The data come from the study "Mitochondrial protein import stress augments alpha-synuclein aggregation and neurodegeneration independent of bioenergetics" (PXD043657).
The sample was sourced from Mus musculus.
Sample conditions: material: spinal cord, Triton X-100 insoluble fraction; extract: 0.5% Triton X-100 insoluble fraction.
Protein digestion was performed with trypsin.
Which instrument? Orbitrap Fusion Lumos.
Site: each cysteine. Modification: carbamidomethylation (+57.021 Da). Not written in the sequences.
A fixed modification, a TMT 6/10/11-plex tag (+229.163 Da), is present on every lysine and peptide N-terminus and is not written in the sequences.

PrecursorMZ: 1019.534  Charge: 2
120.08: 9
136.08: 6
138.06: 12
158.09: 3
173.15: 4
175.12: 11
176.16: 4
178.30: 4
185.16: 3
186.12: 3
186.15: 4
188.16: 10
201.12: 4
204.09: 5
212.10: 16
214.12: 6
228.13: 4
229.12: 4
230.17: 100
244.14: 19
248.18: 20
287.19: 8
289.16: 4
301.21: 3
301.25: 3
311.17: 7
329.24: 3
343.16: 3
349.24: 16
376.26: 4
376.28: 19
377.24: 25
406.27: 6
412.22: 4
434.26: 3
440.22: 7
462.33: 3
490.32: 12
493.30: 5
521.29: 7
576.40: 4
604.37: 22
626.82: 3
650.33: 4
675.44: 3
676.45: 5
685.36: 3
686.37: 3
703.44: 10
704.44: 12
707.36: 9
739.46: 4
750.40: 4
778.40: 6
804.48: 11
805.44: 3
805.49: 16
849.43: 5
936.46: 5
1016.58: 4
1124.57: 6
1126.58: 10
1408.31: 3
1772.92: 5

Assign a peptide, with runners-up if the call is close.
1) GFSEGAASTFDYSLK	99%

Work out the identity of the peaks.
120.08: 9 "immonium F"
136.08: 6 "immonium Y"
138.06: 12 "?"
158.09: 3 "?"
173.15: 4 "?"
175.12: 11 "?"
176.16: 4 "?"
178.30: 4 "?"
185.16: 3 "?"
186.12: 3 "?"
186.15: 4 "?"
188.16: 10 "?"
201.12: 4 "?"
204.09: 5 "?"
212.10: 16 "?"
214.12: 6 "?"
228.13: 4 "?"
229.12: 4 "?"
230.17: 100 "cleaved tag"
244.14: 19 "?"
248.18: 20 "?"
287.19: 8 "b1"
289.16: 4 "?"
301.21: 3 "?"
301.25: 3 "?"
311.17: 7 "?"
329.24: 3 "?"
343.16: 3 "?"
349.24: 16 "?"
376.26: 4 "?"
376.28: 19 "y1"
377.24: 25 "?"
406.27: 6 "a2"
412.22: 4 "?"
434.26: 3 "b2"
440.22: 7 "?"
462.33: 3 "?"
490.32: 12 "?"
493.30: 5 "a3"
521.29: 7 "b3"
576.40: 4 "y3"
604.37: 22 "?"
626.82: 3 "?"
650.33: 4 "b4"
675.44: 3 "?"
676.45: 5 "?"
685.36: 3 "?"
686.37: 3 "?"
703.44: 10 "?"
704.44: 12 "?"
707.36: 9 "b5"
739.46: 4 "y4"
750.40: 4 "a6"
778.40: 6 "b6"
804.48: 11 "?"
805.44: 3 "?"
805.49: 16 "?"
849.43: 5 "b7"
936.46: 5 "b8"
1016.58: 4 "?"
1124.57: 6 "?"
1126.58: 10 "?"
1408.31: 3 "?"
1772.92: 5 "?"

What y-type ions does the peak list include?
y1, y3 and y4.

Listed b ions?
b1, b2, b3, b4, b5, b6, b7 and b8.